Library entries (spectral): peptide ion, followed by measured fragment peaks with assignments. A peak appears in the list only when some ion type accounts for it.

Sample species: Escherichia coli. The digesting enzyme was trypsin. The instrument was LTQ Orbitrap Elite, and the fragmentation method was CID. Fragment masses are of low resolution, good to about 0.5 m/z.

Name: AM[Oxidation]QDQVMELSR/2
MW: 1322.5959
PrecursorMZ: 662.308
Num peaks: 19
219.03 169 b(2)
261.98 430 y(2)
347.17 103 b(3)
375.25 623 y(3)
462.04 138 b(4)
504.37 521 y(4)
635.21 999 y(5)
636.21 126 y(5) isotope
653.64 654 p-H2O++
689.41 301 b(6)
734.30 365 y(6)
735.39 93 y(6) isotope
820.19 78 b(7)
862.55 153 y(7)
932.34 87 b(8)-NH3
949.47 115 b(8)
977.25 310 y(8)
1062.36 356 b(9)
1105.33 223 y(9)
Certainty: 99%

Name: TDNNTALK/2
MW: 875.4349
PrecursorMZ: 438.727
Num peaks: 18
147.13 359 y(1)
188.93 316 a(2)
199.06 78 b(2)-H2O
216.92 775 y(4)++ or b(2)
260.25 233 y(2)
331.16 331 b(3) or y(3)
429.86 418 p-H2O++
432.23 152 y(4)
546.23 315 y(5) or b(5)
600.25 52 b(6)-NH3
617.24 82 b(6)
660.27 999 y(6)
661.41 550 y(6) isotope
712.31 56 b(7)-H2O
713.25 65 b(7)-NH3
730.46 70 b(7)
731.39 38 b(7) isotope
775.42 140 y(7)
Certainty: 99%

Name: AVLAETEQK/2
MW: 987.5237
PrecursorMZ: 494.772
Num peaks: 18
142.94 150 a(2)
171.09 581 b(2)
257.12 61 y(2)-H2O
274.98 87 y(2)
284.02 500 b(3)
355.31 277 b(4)
404.25 91 y(3)
409.62 450 y(7)++
466.07 131 b(5)-H2O
485.50 493 p-H2O++
505.20 194 y(4)
585.25 58 b(6)
634.18 435 y(5)
635.34 89 y(5) isotope
705.19 718 y(6)
714.35 73 b(7)
818.27 999 y(7)
819.22 245 y(7) isotope
Certainty: 99%